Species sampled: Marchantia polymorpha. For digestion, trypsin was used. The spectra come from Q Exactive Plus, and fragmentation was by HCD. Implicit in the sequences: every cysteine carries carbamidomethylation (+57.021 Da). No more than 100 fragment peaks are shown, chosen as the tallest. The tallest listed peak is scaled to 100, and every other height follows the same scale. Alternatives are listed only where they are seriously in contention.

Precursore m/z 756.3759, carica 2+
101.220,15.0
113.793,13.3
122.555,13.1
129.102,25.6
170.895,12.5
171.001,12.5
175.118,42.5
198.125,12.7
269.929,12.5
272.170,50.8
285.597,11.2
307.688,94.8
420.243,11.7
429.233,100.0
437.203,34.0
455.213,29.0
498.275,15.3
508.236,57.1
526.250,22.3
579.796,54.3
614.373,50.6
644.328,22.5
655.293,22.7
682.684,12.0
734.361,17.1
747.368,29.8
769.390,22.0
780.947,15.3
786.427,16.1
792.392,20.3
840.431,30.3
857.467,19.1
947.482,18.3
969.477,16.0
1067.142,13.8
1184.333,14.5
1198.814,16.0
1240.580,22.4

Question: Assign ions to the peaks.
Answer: 429.23: y8²⁺ | 508.24: b5-H2O | 579.80: y11²⁺ | 272.17: y2 | 614.37: y5 | 175.12: y1 | 437.20: b4-H2O | 840.43: y8-NH3 | 747.37: precursor-H2O²⁺ | 455.21: b4 | 655.29: b6 | 1240.58: b12 | 526.25: b5 | 769.39: y7-NH3 | 786.43: y7 | 969.48: y9-NH3 | 498.28: y4-NH3

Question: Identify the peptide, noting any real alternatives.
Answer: (-17.03)-QLETAEAGDVSRPR (99%)